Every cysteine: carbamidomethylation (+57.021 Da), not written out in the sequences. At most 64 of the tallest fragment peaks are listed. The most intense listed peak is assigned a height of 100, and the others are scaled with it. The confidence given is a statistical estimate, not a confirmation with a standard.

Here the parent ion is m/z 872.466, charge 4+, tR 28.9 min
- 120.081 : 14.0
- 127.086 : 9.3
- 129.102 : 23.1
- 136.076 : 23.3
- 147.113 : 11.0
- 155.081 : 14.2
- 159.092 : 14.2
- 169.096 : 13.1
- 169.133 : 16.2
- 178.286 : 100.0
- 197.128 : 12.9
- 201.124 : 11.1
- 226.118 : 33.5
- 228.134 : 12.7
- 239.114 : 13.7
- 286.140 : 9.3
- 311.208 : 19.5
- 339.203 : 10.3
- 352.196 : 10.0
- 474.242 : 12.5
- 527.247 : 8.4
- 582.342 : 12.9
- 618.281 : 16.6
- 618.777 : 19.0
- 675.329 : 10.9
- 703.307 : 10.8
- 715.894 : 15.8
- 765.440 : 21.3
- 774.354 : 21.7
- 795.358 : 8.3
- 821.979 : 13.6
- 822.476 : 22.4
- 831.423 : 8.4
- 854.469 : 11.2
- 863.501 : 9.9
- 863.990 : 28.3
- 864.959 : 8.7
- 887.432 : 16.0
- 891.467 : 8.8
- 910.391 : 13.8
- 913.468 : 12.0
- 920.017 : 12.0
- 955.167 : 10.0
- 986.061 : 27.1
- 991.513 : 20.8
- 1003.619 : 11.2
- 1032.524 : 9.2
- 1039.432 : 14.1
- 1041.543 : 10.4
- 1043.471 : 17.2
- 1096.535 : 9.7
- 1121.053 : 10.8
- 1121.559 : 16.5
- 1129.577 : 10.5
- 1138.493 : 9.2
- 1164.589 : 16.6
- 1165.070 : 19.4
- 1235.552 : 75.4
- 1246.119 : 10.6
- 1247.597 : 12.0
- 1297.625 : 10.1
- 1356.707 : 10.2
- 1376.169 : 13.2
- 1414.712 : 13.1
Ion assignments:
m/z 795.358: y7
m/z 910.391: y8
m/z 1039.432: y9
m/z 1138.493: y10
m/z 1235.552: y11
m/z 618.281: y11^2+
m/z 239.114: b2
m/z 352.196: b3
m/z 1003.619: b9
m/z 715.894: b13^2+
m/z 765.440: b14^2+
m/z 821.979: b15^2+
m/z 986.061: b18^2+
m/z 863.501: b16-H2O^2+
m/z 863.990: b16-NH3^2+
m/z 527.247: int. PDSQV
m/z 136.076: Y immonium
m/z 822.476: b15^2+ isotope
Best match: THLLSKLPIPDSQVLTINPALPVEDAAEDYAR
Estimated probability: 90%
PTMs: none; Matched intensity: 33%; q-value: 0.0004; From protein: 6-phosphogluconolactonase (Pgls, Q9CQ60); Order not fixed by the main ion series: T1-H2, L4-I9, P10-Q13, T16-N18, P19-L21, A26-R32

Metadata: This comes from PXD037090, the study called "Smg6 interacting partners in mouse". Sample source (organism): Mus musculus. Sample details: material: chromatoid body from testis; genotype: Smg6 germ-cell conditional knockout (Ngn3-Cre); extract: DDX4 immunoprecipitation (chromatoid body isolation). Peptides were produced with trypsin as the protease. The instrument was LTQ Orbitrap Elite, and the fragmentation method was HCD.